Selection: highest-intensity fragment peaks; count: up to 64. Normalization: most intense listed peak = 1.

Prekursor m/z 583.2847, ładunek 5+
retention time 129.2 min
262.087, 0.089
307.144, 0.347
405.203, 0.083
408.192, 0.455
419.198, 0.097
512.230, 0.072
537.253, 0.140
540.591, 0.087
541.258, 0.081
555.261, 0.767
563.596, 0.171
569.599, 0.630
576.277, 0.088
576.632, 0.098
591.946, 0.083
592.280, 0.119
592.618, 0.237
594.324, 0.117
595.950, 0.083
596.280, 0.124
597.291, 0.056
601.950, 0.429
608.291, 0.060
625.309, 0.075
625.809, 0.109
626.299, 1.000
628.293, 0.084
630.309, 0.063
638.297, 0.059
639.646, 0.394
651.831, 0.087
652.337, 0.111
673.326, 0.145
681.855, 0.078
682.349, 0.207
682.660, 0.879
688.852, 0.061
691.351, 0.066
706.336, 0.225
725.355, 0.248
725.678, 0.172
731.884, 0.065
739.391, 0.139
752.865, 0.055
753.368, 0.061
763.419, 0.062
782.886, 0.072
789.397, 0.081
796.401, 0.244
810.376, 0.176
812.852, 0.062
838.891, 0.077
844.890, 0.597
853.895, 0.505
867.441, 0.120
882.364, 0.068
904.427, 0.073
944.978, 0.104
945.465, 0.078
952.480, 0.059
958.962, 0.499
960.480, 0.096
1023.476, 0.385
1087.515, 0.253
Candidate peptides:
1. GYRHWHADLRPDDSPLEAGLAFTC[Carbamidomethyl]K: very high
Elemental formula: C129H190N38O38S
Calculated mass: 2911.3824 Da
Explained intensity: 69%
Bonds covered: 14 of 24
Stretches of unproven order: G1-H6, A7-D8, L9-D12, C24-K25
Fragment matches:
626.30 y5
682.66 b17 3+
555.26 y4
569.60 b14 3+
844.89 b14-H2O 2+
853.90 b14 2+
958.96 b16 2+
408.19 y3
601.95 b15 3+
639.65 b16 3+
1023.48 b17 2+
307.14 y2
1087.52 b19 2+
796.40 y7
706.34 b18 3+
810.38 b13 2+
537.25 y4-H2O
867.44 y8
419.20 b6 2+
262.09 int(TC[Carbamidomethyl])
540.59 b13 3+
512.23 b8 2+
753.37 b12 2+ isotope
608.29 y5-H2O
752.87 b12 2+

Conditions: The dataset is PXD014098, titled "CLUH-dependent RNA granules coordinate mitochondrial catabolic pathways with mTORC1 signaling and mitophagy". Source species: Mus musculus. Conditions of this sample: material: primary hepatocytes; genotype: liver-specific Cluh knockout. Proteins were cut into peptides with trypsin. The mass spectrometer used was Q Exactive, with HCD as the fragmentation method.